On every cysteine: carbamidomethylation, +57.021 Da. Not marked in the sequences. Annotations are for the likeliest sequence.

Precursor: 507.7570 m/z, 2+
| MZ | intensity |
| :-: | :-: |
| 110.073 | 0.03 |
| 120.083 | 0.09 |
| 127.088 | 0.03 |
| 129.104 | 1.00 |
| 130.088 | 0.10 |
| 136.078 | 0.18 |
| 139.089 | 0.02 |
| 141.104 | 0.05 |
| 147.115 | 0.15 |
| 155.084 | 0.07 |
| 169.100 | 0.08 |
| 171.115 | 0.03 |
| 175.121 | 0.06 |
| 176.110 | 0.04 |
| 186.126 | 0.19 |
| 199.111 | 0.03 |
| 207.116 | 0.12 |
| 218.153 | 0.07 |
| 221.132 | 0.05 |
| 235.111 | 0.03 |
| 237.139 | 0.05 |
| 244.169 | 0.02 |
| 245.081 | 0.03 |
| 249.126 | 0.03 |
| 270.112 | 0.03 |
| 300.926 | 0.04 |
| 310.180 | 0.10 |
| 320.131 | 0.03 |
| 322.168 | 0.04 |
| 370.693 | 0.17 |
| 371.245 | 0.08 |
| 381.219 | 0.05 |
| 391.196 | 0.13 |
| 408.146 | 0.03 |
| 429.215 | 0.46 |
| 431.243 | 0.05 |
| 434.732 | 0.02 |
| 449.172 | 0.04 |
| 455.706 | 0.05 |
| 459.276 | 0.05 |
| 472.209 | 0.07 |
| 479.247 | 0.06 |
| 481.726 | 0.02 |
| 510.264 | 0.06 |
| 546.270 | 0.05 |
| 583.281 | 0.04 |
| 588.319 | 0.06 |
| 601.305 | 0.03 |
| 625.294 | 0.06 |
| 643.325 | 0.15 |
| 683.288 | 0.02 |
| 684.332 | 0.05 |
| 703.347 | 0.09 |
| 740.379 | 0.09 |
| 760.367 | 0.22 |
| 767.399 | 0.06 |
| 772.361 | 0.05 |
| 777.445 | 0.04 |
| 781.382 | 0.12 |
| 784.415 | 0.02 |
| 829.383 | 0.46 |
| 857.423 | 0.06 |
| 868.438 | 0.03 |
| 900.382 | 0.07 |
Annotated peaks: y1 +K at 147.115 | y2 +A at 218.153 | y3 +Y at 381.219 | y4 +E at 510.264 | y5 +D at 625.294 | y6 +F at 772.361 | y7 +G at 829.383 | y8²⁺ +K at 479.247 | b2 +GK at 186.126 | y1-H2O at 129.104 | y1-NH3 at 130.088 | b2-NH3 at 169.100 | internal GFD at 320.131 | internal DEY at 408.146 | internal GFDE at 449.172 | imm F at 120.083 | imm Y at 136.078
Peptide: GKGFDEYAK (prob. 99%)
Error: +17.4 ppm
Backbone bonds with an ion: 8 of 8
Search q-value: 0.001
From protein: D-ribose ABC transporter substrate-binding protein (RAK27_09695, A0AAW9K6B9)
Protein's organism: Carnobacterium maltaromaticum
Residues whose order the peaks leave open: none

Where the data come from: Conditions of this sample: material: bacterial cells; medium: meat simulation medium; time: exponential growth phase. The peptides result from digestion with trypsin. Spectra from Q Exactive HF-X, fragmentation method HCD.